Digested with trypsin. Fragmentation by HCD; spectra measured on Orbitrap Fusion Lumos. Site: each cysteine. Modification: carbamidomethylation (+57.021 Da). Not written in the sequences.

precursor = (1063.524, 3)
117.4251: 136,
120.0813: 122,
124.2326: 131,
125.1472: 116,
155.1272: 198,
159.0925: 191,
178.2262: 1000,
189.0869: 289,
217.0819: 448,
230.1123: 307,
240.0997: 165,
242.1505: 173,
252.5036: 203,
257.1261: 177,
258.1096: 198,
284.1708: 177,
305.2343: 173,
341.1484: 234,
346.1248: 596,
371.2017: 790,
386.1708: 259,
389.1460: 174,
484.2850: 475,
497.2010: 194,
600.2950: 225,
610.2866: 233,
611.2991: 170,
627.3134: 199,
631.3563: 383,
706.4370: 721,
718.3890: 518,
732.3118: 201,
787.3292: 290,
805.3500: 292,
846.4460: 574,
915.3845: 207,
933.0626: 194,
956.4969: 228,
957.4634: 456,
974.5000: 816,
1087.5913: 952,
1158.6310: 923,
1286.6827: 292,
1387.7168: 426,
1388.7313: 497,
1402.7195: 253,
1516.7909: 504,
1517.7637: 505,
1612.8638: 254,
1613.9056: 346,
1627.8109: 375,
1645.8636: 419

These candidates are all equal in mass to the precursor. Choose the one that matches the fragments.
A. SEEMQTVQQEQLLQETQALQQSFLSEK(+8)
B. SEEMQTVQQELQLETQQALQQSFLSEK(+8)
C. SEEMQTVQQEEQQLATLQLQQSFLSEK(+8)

Answer: A, SEEMQTVQQEQLLQETQALQQSFLSEK(+8). The matched b and y ions number 16 for A, 14 for B and 13 for C.

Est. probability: 99%
Ions assigned:
120.0813 → immonium F
155.1272 → y(1)
189.0869 → a(2)
217.0819 → b(2)
230.1123 → internal QT
240.0997 → internal QE-H2O
242.1505 → internal QL
257.1261 → internal QQ
258.1096 → internal QE
284.1708 → y(2)
346.1248 → b(3)
371.2017 → y(3)
386.1708 → internal QQE
484.2850 → y(4)
631.3563 → y(5)
718.3890 → y(6)
787.3292 → b(7)-H2O
805.3500 → b(7)
846.4460 → y(7)
915.3845 → b(8)-H2O
956.4969 → y(8)-H2O
974.5000 → y(8)
1087.5913 → y(9)
1158.6310 → y(10)
1286.6827 → y(11)
1387.7168 → y(12)
1388.7313 → y(12)+i
1516.7909 → y(13)
1627.8109 → y(14)-NH3